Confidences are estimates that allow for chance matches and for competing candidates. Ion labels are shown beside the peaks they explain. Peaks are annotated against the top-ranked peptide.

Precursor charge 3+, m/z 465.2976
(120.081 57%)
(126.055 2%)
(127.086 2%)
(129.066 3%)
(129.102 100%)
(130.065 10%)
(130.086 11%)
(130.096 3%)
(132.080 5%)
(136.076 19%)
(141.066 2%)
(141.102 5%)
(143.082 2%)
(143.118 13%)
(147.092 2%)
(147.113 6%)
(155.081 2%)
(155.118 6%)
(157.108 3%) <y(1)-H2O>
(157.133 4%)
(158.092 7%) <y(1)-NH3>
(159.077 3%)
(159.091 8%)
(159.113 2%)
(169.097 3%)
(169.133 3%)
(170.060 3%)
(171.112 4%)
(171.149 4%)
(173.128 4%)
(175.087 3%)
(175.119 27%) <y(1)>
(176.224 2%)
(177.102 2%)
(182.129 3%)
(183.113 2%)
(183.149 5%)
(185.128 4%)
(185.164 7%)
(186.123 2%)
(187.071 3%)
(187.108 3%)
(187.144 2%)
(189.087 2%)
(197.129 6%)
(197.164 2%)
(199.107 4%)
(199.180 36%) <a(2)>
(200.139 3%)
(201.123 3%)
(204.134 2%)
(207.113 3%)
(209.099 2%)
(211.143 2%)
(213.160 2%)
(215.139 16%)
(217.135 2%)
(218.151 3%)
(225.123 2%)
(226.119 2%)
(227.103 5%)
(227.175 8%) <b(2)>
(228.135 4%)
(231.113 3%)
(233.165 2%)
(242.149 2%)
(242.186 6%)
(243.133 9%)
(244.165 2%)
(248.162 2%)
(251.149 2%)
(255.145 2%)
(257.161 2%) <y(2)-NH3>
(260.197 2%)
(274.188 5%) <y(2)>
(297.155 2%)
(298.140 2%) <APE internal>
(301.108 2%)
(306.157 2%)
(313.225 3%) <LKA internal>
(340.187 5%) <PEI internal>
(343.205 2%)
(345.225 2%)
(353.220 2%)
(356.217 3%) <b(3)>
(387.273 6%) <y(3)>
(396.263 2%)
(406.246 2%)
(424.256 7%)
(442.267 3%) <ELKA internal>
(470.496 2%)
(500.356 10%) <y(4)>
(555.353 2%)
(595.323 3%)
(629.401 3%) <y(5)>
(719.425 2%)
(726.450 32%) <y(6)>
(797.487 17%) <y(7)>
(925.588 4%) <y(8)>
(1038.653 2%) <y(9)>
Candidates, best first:
- LLELKAPEIIVR [confident, 99%]
Molecular formula: C65H116N16O17
Calculated monoisotopic mass: 1392.8704 Da
Mass error: +0.4 ppm
Matched intensity: 28%
Measured neutral mass: 1392.871 Da

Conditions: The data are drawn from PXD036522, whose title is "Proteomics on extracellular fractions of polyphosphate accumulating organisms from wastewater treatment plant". The proteins had been digested by trypsin. Mass spectrometer: Q Exactive. Fragmentation method: HCD.